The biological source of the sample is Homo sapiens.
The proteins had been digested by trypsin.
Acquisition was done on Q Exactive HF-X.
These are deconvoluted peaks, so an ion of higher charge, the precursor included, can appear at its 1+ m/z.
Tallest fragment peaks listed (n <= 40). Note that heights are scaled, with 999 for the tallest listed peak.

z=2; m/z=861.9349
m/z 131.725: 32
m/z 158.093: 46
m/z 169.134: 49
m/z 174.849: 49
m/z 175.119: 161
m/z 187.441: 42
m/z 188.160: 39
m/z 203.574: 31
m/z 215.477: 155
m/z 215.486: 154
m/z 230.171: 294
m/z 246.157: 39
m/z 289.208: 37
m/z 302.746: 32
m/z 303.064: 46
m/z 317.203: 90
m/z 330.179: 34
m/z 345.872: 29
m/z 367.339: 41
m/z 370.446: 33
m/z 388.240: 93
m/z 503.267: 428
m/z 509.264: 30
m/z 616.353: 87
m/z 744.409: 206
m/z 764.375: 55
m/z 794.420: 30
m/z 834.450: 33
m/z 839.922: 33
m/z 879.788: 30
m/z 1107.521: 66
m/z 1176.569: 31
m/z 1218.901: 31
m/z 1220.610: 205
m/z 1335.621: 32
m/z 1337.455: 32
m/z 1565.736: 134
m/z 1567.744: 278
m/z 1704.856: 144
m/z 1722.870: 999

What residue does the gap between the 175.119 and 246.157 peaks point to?
Peak-to-peak difference 71.038; matches alanine (A), residue mass 71.037.

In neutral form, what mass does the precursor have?
Using (m/z − 1.00728) × 2, the mass is 1721.855 Da.

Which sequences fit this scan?
(tmt)-SADLQTNGC(cam)VTTAR (confidence 0.99)

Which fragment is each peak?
{"158.093": "y1-NH3", "175.119": "y1", "230.171": "cleaved tag", "246.157": "y2", "289.208": "a1", "317.203": "b1", "330.179": "y3-NH3", "388.240": "b2", "503.267": "b3", "616.353": "b4", "744.409": "b5", "764.375": "y7", "1107.521": "y10", "1220.610": "y11", "1722.870": "p"}

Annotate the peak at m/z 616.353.
That peak, m/z 616.353, is b4: the first 4 residues (SADL), charge 1+.